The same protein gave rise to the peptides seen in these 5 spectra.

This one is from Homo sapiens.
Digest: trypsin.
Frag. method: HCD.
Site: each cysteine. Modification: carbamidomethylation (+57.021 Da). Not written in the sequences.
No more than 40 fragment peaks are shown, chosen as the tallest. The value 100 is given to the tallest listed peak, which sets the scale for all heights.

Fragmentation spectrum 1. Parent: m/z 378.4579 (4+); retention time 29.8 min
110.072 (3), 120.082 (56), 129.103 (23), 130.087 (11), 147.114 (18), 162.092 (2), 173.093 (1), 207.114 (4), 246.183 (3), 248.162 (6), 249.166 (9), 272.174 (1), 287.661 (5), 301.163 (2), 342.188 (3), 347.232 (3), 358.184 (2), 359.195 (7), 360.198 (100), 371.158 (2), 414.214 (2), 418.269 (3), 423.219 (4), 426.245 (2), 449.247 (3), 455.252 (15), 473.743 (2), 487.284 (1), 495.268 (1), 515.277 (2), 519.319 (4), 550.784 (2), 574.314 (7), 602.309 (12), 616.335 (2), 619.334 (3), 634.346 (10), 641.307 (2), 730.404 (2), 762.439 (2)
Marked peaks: Imm-F 120.08, y(1)-H2O 129.10, y(1)-NH3 130.09, y(1) 147.11, TA internal 173.09, a(2) 207.11, y(2) 246.18, SGR internal 301.16, y(3) 347.23, SGRG internal 358.18, y(4) 418.27, y(12)+++ 426.25, y(9)-NH3++ 495.27, y(5) 519.32, a(6) 574.31, b(6) 602.31, y(6)-H2O 616.34, y(6) 634.35, y(7) 762.44
First choice: FSGRGPFKDTATVK
Conf.: 99%

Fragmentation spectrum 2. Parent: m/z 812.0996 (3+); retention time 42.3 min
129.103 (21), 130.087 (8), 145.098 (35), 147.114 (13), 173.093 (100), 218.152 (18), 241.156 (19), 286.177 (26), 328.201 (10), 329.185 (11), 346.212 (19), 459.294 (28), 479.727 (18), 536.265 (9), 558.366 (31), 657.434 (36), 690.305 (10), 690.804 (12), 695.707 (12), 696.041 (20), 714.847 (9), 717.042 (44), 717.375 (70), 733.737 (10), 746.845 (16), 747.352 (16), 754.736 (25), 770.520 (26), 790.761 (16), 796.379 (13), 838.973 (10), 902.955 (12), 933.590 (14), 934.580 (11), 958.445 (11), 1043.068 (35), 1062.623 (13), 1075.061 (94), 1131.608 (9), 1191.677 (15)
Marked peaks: y(1)-H2O 129.10, y(1)-NH3 130.09, a(2) 145.10, y(1) 147.11, b(2) 173.09, y(2) 218.15, b(3) 286.18, y(3)-H2O 328.20, y(3)-NH3 329.19, y(3) 346.21, y(4) 459.29, y(5) 558.37, y(6) 657.43, y(18)+++ 717.04, y(18)+++ isotope 717.38, y(19)+++ 754.74, y(7) 770.52, precursor-CH4SO+++ 790.76, y(8) 933.59, y(18)-CH4SO++ 1043.07, y(9) 1062.62, y(18)++ 1075.06, y(19)++ 1131.61, y(10) 1191.68
First choice: TALPNM[Oxidation]DREAKEEYLVVIQAK
Conf.: 99%

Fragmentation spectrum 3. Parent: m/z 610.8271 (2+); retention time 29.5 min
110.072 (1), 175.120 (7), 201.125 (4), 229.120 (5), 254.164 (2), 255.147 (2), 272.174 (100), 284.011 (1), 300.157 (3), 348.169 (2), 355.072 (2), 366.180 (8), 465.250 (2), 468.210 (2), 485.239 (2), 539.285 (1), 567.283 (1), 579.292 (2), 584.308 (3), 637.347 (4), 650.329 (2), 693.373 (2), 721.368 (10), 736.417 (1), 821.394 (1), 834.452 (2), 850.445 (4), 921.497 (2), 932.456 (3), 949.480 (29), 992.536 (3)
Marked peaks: Imm-H 110.07, y(1) 175.12, a(2) 201.13, b(2) 229.12, y(2)-H2O 254.16, y(2)-NH3 255.15, y(2) 272.17, b(3) 300.16, HID internal 366.18, VHID internal 465.25, b(5)-NH3 468.21, b(5) 485.24, b(6)-NH3 567.28, b(6) 584.31, y(5) 637.35, a(7) 693.37, b(7) 721.37, y(6) 736.42, b(8) 834.45, y(8) 921.50, b(9)-NH3 932.46, b(9) 949.48, y(9) 992.54
First choice: VEAANVHIDPR
Conf.: 99%

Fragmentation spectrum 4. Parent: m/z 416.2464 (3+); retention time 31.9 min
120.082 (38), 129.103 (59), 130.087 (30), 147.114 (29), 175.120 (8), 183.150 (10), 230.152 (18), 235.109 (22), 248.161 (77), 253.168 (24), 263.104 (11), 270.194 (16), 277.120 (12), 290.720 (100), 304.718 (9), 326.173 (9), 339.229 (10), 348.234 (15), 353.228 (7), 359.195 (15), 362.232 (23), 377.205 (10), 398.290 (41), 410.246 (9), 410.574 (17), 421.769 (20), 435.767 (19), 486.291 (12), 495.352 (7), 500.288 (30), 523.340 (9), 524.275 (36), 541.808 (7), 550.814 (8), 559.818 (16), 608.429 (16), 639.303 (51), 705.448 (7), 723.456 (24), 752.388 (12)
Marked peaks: Imm-F 120.08, y(1)-H2O 129.10, y(1)-NH3 130.09, y(1) 147.11, y(2)-H2O 230.15, DF-CO internal 235.11, y(2) 248.16, b(2)-NH3 253.17, DF internal 263.10, b(2) 270.19, FE internal 277.12, b(5)++ 304.72, PLD internal 326.17, b(6)-H2O++ 353.23, y(3)-H2O 359.20, b(6)++ 362.23, y(3) 377.21, b(3) 398.29, precursor-H2O+++ 410.25, precursor-NH3+++ 410.57, b(7)++ 435.77, b(8)++ 500.29, y(4) 524.28, b(9)-H2O++ 541.81, b(9)++ 550.81, b(5) 608.43, y(5) 639.30, b(6)-H2O 705.45, b(6) 723.46, y(6) 752.39
First choice: LRKPLDFETK
Conf.: 99%

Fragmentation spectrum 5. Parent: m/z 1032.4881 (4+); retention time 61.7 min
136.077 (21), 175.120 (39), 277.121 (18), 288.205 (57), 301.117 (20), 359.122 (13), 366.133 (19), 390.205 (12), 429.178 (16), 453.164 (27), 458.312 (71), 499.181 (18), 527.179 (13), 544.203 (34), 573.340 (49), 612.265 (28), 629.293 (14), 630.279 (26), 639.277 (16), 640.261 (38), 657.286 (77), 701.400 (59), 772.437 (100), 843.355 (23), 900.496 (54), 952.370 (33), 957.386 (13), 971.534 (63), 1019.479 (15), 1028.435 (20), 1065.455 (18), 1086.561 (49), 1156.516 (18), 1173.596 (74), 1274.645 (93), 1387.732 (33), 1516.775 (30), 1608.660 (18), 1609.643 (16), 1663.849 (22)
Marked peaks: Imm-Y 136.08, y(1) 175.12, FE internal 277.12, y(2) 288.21, b(3) 301.12, DQD internal 359.12, SYD internal 366.13, LFE internal 390.21, b(4) 429.18, SSYD internal 453.16, y(4) 458.31, b(5)-NH3 527.18, b(5) 544.20, y(5) 573.34, a(6) 629.29, b(6)-H2O 639.28, b(6)-NH3 640.26, b(6) 657.29, y(6) 701.40, y(7) 772.44, b(8) 843.36, y(8) 900.50, y(9) 971.53, b(10) 1028.44, y(10) 1086.56, y(11) 1173.60, y(12) 1274.65, y(13) 1387.73, y(14) 1516.78, b(15) 1608.66, y(15) 1663.85
First choice: ANDQDIGENAQSSYDIIDGDGTALFEITSDAQAQDGIIR
Conf.: 99%

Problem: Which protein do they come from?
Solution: Cadherin-8 (CDH8, P55286).

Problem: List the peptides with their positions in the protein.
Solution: TALPNMDREAKEEYLVVIQAK (227-247), ANDQDIGENAQSSYDIIDGDGTALFEITSDAQAQDGIIR (300-338), LRKPLDFETK (339-348), VEAANVHIDPR (355-365), FSGRGPFKDTATVK (366-379).

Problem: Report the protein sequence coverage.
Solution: Out of 799 residues, 95; that is 12%.